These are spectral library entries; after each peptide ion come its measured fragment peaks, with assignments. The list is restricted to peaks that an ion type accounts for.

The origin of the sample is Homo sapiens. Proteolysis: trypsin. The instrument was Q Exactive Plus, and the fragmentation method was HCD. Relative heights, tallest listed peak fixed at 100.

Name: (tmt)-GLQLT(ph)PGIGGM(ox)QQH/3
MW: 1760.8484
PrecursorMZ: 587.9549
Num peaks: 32
156.076 43 y1
198.087 6 y3-NH3++
230.169 35 cleaved tag
262.085 7 int(GGM(ox))
266.124 7 y2-H2O
267.108 13 y2-NH3
284.134 5 y2
287.190 10 b1
372.279 14 a2
390.142 5 int(GGM(ox)Q)
394.182 4 y3-H2O
395.166 9 y3-NH3
400.274 45 b2
470.717 4 y9++
500.337 17 a3
528.332 100 b3
552.250 6 y5-CH4SO
609.271 28 y6-CH4SO
613.421 11 a4
616.248 6 y5
641.416 25 b4
656.242 3 y6-NH3
673.269 31 y6
722.355 7 y7-CH4SO
724.452 94 b5-H3PO4
779.376 11 y8-CH4SO
786.353 5 y7
821.504 4 b6-H3PO4
843.374 8 y8
876.429 7 y9-CH4SO
878.526 13 b7-H3PO4
940.426 3 y9
ID confidence: 99%

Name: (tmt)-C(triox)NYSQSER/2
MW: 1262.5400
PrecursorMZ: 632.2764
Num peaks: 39
136.075 4 Y immonium
157.108 3 y1-H2O
158.092 16 y1-NH3
175.118 79 y1
189.086 3 int(SE-CO)
198.087 4 int(SQ-H2O)
199.071 4 int(SE-H2O)
216.097 8 int(SQ)
217.081 10 int(SE)
230.169 75 cleaved tag
250.118 4 int(NY-CO)
278.112 5 int(NY)
286.150 5 y2-H2O
287.134 6 y2-NH3
304.160 22 y2
373.181 5 y3-H2O
374.165 11 y3-NH3
381.162 70 b1
391.192 58 y3
467.210 13 a2
495.205 72 b2
501.240 10 y4-H2O
502.223 20 y4-NH3
519.250 39 y4
588.271 12 y5-H2O
589.255 8 y5-NH3
606.281 100 y5
630.273 21 a3
658.267 7 b3
717.304 3 a4
727.289 12 b4-H2O
728.272 4 b4-NH3
745.301 5 b4
751.334 8 y6-H2O
752.315 5 y6-NH3
769.343 42 y6
865.376 10 y7-H2O
866.360 21 y7-NH3
883.386 91 y7
ID confidence: 90%